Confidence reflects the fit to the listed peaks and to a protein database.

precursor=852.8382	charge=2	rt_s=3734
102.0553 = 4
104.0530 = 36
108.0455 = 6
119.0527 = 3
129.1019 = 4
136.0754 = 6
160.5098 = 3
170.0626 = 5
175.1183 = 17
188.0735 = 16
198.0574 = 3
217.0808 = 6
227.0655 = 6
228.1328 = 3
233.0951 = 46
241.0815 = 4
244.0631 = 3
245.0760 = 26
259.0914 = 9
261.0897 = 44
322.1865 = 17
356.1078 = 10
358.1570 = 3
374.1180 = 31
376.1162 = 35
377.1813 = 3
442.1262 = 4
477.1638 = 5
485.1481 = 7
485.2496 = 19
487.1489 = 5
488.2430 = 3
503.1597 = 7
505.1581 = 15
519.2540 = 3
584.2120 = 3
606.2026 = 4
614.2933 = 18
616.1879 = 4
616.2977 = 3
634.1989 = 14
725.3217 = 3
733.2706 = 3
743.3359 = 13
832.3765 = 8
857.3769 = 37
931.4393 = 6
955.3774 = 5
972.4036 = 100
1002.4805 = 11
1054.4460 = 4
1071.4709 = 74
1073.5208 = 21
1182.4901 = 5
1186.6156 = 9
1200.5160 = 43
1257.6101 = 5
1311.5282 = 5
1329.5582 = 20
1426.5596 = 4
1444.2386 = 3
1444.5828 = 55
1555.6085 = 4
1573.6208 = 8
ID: MEDEEVDNEEYFR 99%
Formula: C71H101N17O30S | Calculated monoisotopic mass: 1703.6621 Da | Error: -0.1 ppm | Explained intensity: 84% | Bond coverage: 12 of 12 | Source protein: Peptidase C14 caspase domain-containing protein (AXG93_237s1000, A0A176VKF0) | Position in protein: 263-275 | Measured neutral mass: 1703.662 Da
Marked peaks: 972.4036: y7, 1071.4709: y8, 1444.5828: y11, 233.0951: a2, 261.0897: b2, 1200.5160: y9, 857.3769: y6, 104.0530: imm. M, 376.1162: b3, 374.1180: int. EDE, 245.0760: int. ED, 1329.5582: y10, 485.2496: y3, 614.2933: y4, 175.1183: y1, 322.1865: y2, 505.1581: b4, 634.1989: b5, 743.3359: y5, 356.1078: int. EDE-H2O, 259.0914: int. EE, 1573.6208: y12, 503.1597: int. EDEE, 217.0808: int. ED-CO, 136.0754: imm. Y, 227.0655: int. ED-H2O, 955.3774: y7-NH3, 487.1489: b4-H2O, 477.1638: a4, 102.0553: imm. E, 616.1879: b5-H2O, 1426.5596: y11-H2O, 1054.4460: y8-NH3, 241.0815: int. EE-H2O, 1555.6085: y12-H2O, 606.2026: a5, 358.1570: int. EEV, 733.2706: b6, 725.3217: y5-H2O

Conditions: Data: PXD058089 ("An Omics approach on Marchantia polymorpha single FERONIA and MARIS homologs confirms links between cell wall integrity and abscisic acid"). Organism(s): Marchantia polymorpha. Sample details: run type: fraction series; material: thallus with rhizoids; pooled conditions: Tak-1, Tak-2, Mpfer-1, Mpmri-1; extract: strong cation exchange fractionation; fraction: SCX fraction 5. Cleaved with trypsin. Note that the data were acquired on Q Exactive Plus with HCD fragmentation.